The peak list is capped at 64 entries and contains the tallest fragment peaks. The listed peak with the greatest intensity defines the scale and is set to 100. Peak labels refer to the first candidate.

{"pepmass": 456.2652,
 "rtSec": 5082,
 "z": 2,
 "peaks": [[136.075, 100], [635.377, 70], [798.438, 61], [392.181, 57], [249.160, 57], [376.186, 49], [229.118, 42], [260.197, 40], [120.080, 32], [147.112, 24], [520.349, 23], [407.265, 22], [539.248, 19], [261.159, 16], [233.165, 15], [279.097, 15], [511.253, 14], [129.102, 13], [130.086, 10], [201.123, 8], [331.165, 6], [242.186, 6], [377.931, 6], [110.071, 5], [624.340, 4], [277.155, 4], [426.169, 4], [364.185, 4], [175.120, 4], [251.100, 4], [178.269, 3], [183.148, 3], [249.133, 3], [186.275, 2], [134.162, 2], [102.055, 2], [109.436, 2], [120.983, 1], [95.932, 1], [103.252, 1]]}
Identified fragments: immonium F (120.080), y1-H2O (129.102), y1-NH3 (130.086), immonium Y (136.075), y1 (147.112), internal DL-CO (201.123), internal DL (229.118), internal LF-CO (233.165), y2-H2O (242.186), a2 (249.160), y2 (260.197), internal LF (261.159), b2 (277.155), internal YD (279.097), a3 (364.185), internal DLF (376.186), b3 (392.181), y3 (407.265), y4 (520.349), internal YDLF (539.248), y5 (635.377), y6 (798.438)
Interpretation: LYDLFIK (confident)
PTMs: none | Bonds covered: 6 of 6 | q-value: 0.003 | Protein: Succinate--CoA ligase [ADP-forming] subunit beta, mitochondrial (g.22201, A0A1B6FSU6) | Location: 228-234 | Observed mass: 910.516 Da | Residues the ladder does not order: none

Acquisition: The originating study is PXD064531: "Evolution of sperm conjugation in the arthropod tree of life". Cleavage enzyme: trypsin. Acquisition instrument: Orbitrap Fusion Lumos.